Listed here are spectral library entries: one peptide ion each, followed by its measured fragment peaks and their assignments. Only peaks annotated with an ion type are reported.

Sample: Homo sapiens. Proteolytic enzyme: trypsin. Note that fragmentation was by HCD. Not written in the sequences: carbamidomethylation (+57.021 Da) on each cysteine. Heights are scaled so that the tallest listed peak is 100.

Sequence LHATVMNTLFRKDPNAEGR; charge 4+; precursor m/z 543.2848
ion at 110.071, 34 [H immonium]
ion at 120.081, 21 [F immonium]
ion at 145.097, 7 [AT-CO internal]
ion at 173.092, 12 [AT internal]
ion at 173.128, 18 [TV-CO internal]
ion at 175.119, 11 [y1]
ion at 201.123, 11 [TV internal]
ion at 209.103, 11 [HA internal]
ion at 223.155, 23 [a2]
ion at 232.140, 22 [y2]
ion at 251.149, 84 [b2]
ion at 322.187, 13 [b3]
ion at 361.181, 13 [y3]
ion at 405.221, 7 [b4-H2O]
ion at 409.219, 8 [HATV internal]
ion at 423.234, 7 [b4]
ion at 432.218, 21 [y4]
ion at 504.295, 17 [b5-H2O]
ion at 509.941, 7 [b13+++]
ion at 515.013, 30 [y18++++]
ion at 515.265, 33 [y18++++ isotope]
ion at 522.306, 15 [b5]
ion at 546.263, 13 [y5]
ion at 547.297, 9 [FRKD internal]
ion at 550.275, 8 [y14+++]
ion at 583.298, 8 [y15+++]
ion at 586.792, 9 [y10-NH3++]
ion at 595.306, 33 [y10++]
ion at 640.663, 20 [y17+++]
ion at 643.314, 100 [y6]
ion at 651.847, 28 [y11++]
ion at 702.371, 31 [y12++]
ion at 750.881, 13 [y13-NH3++]
ion at 759.392, 47 [y13++]
ion at 816.406, 14 [y14-NH3++]
ion at 824.912, 45 [y14++]
ion at 874.447, 20 [y15++]
Probability correct: 0.99

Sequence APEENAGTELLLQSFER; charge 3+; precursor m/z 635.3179
ion at 120.081, 12 [F immonium]
ion at 141.102, 3 [a2]
ion at 158.093, 3 [y1-NH3]
ion at 175.119, 47 [y1]
ion at 199.180, 17 [LL-CO internal]
ion at 207.112, 6 [SF-CO internal]
ion at 227.103, 8 [PE internal]
ion at 227.175, 7 [LL internal]
ion at 235.107, 3 [SF internal]
ion at 242.150, 9 [LQ internal]
ion at 277.118, 3 [FE internal]
ion at 287.135, 6 [y2-NH3]
ion at 304.161, 14 [y2]
ion at 324.658, 8 [y5-H2O++]
ion at 356.145, 12 [PEE internal]
ion at 427.184, 3 [b4]
ion at 434.204, 3 [y3-NH3]
ion at 451.231, 31 [y3]
ion at 470.189, 11 [PEEN internal]
ion at 538.262, 100 [y4]
ion at 541.226, 9 [b5]
ion at 612.265, 7 [b6]
ion at 648.310, 33 [y5-H2O]
ion at 649.298, 46 [y5-NH3]
ion at 666.320, 95 [y5]
ion at 752.322, 14 [b8-H2O]
ion at 761.397, 6 [y6-H2O]
ion at 779.405, 99 [y6]
ion at 881.363, 22 [b9-H2O]
ion at 882.352, 21 [b9-NH3]
ion at 892.486, 24 [y7]
ion at 899.373, 47 [b9]
ion at 994.446, 16 [b10-H2O]
ion at 995.439, 16 [b10-NH3]
ion at 1005.571, 8 [y8]
ion at 1012.460, 21 [b10]
ion at 1107.538, 3 [b11-H2O]
ion at 1108.526, 8 [b11-NH3]
ion at 1125.552, 3 [b11]
Probability correct: 0.99

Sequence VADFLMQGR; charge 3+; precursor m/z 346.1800
ion at 120.081, 18 [F immonium]
ion at 143.118, 4 [a2]
ion at 158.093, 5 [y1-NH3]
ion at 171.113, 6 [b2]
ion at 172.090, 4 [y3-NH3++]
ion at 175.120, 11 [y1]
ion at 187.072, 1 [AD internal]
ion at 215.115, 2 [y2-NH3]
ion at 232.141, 26 [y2]
ion at 233.165, 11 [FL-CO internal]
ion at 235.108, 9 [DF-CO internal]
ion at 237.611, 1 [y4-NH3++]
ion at 246.125, 7 [y4++]
ion at 260.106, 2 [MQ internal]
ion at 261.160, 11 [FL internal]
ion at 263.103, 6 [DF internal]
ion at 286.140, 37 [b3]
ion at 334.140, 17 [ADF internal]
ion at 342.187, 8 [y3-H2O]
ion at 343.173, 19 [y3-NH3]
ion at 360.199, 100 [y3]
ion at 376.188, 7 [DFL internal]
ion at 405.214, 27 [a4]
ion at 433.209, 18 [b4]
ion at 447.225, 14 [ADFL internal]
ion at 474.217, 6 [y4-NH3]
ion at 491.241, 64 [y4]
ion at 518.300, 8 [a5]
ion at 546.294, 15 [b5]
ion at 604.328, 6 [y5]
ion at 751.388, 1 [y6]
Probability correct: 0.99

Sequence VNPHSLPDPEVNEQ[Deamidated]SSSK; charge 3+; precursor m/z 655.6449
ion at 129.102, 5 [y1-H2O]
ion at 147.113, 5 [y1]
ion at 197.091, 7 [b2-NH3]
ion at 199.108, 10 [PE-CO internal]
ion at 213.086, 11 [PD internal]
ion at 214.118, 10 [b2]
ion at 227.102, 43 [PE internal]
ion at 235.119, 22 [PH internal]
ion at 321.176, 5 [y3]
ion at 326.172, 9 [LPD internal]
ion at 408.209, 11 [y4]
ion at 430.715, 9 [b8++]
ion at 435.234, 9 [PHSL internal]
ion at 448.231, 7 [b4]
ion at 535.261, 8 [b5]
ion at 537.249, 9 [y5]
ion at 543.763, 9 [b10++]
ion at 544.256, 22 [y10-H2O++]
ion at 544.745, 19 [y10-NH3++]
ion at 553.254, 40 [y10++]
ion at 553.756, 42 [y10++ isotope]
ion at 630.333, 31 [b6-H2O]
ion at 647.313, 41 [PHSLPD internal]
ion at 648.344, 39 [b6]
ion at 666.298, 11 [y6]
ion at 763.307, 8 [y7-NH3]
ion at 780.336, 100 [y7]
ion at 842.420, 8 [b8-H2O]
ion at 860.425, 58 [b8]
ion at 879.409, 62 [y8]
ion at 1008.451, 12 [y9]
ion at 1086.518, 30 [b10]
ion at 1105.508, 19 [y10]
Probability correct: 0.95
Runners-up: VNPHSLPDPEVN[Deamidated]EQSSSK - 0.05